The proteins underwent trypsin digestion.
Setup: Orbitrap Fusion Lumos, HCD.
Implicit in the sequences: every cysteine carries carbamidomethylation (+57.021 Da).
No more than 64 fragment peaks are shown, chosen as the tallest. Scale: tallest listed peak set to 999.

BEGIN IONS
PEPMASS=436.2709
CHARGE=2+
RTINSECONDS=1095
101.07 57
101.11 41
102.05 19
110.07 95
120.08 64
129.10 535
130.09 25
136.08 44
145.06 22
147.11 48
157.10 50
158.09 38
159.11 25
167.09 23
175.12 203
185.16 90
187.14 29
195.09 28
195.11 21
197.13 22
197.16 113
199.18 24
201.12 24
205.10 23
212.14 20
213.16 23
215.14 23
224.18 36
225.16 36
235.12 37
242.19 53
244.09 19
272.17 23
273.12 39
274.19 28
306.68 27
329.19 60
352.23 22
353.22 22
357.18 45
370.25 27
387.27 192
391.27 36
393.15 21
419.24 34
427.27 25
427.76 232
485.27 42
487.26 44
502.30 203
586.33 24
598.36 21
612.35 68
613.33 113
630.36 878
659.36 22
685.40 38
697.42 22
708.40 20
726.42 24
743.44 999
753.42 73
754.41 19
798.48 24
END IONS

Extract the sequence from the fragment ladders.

Precursor m/z = 436.2709, charge = 2+, neutral mass = 870.527 Da.

y series, C-terminal residue first, counted from water plus a proton (19.018):
y1 175.12: +156.10 = R
y2 274.19: +99.07 = V
y3 387.27: +113.08 = L/I
y4 502.30: +115.03 = D
y5 630.36: +128.06 = Q
y6 743.44: +113.08 = L/I
Between the last y ion and the whole peptide (MH+): 128.09 = K

The b-ion series, read from the N-terminus, with a start of 1.007 (one proton):
b2 242.19: +241.18 = a gap (could be K + L/I, in either order)
b3 370.25: +128.06 = Q
b4 485.27: +115.02 = D
b5 598.36: +113.09 = L/I
b6 697.42: +99.06 = V
From the final b ion to the whole peptide (MH+ minus water): 156.10 = R

The peptide that matches is KLQDLVR, with a calculated mass of 870.529 Da. Telling L from I takes more than these masses.

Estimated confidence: confident, 98%
Explained peaks: 101.07 is immonium Q, 101.11 is a1, 158.09 is y1-NH3, 175.12 is y1, 185.16 is internal LV-CO, 213.16 is internal LV, 224.18 is b2-H2O, 225.16 is b2-NH3, 242.19 is b2, 244.09 is internal QD, 274.19 is y2, 306.68 is y5-H2O 2+, 352.23 is b3-H2O, 353.22 is b3-NH3, 357.18 is internal LQD, 370.25 is b3, 387.27 is y3, 427.27 is p-H2O 2+, 427.76 is p-NH3 2+, 485.27 is b4, 502.30 is y4, 598.36 is b5, 612.35 is y5-H2O, 613.33 is y5-NH3, 630.36 is y5, 697.42 is b6, 726.42 is y6-NH3, 743.44 is y6